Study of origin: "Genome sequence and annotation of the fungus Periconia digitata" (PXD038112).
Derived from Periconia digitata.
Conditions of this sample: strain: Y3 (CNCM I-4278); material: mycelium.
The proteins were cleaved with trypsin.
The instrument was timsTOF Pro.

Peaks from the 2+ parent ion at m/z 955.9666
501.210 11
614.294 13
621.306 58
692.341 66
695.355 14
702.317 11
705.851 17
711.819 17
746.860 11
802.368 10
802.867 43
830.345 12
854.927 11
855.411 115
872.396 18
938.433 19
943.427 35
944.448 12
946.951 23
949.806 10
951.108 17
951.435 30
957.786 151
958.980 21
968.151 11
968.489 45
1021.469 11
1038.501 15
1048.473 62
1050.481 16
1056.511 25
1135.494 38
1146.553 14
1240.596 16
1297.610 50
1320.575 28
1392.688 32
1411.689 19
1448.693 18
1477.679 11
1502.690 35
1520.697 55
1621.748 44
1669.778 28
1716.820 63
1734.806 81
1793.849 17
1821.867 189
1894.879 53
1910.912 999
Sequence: IEEELGSNAIYAGQNFR (99%)
Theoretical neutral mass: 1909.9170 Da | Error: +0.9 ppm | Share of listed intensity explained: 57% | Cleavages seen: 8 of 16 | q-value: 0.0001 | Source protein: Enolase (PDIGIT_LOCUS14994, A0A9W4XRQ3) | Residues: 417-433 | Protein's organism: Periconia digitata | Neutral mass: 1909.919 Da
Annotated peaks:
b4	501.210
b5	614.294
y5	621.306
y6	692.341
y13^2+	705.851
y7	855.411
b8	872.396
b9	943.427
precursor-H2O^2+	946.951
y8	968.489
b10-H2O	1038.501
b10	1056.511
y11	1240.596
y12	1297.610
y13-H2O	1392.688
precursor	1910.912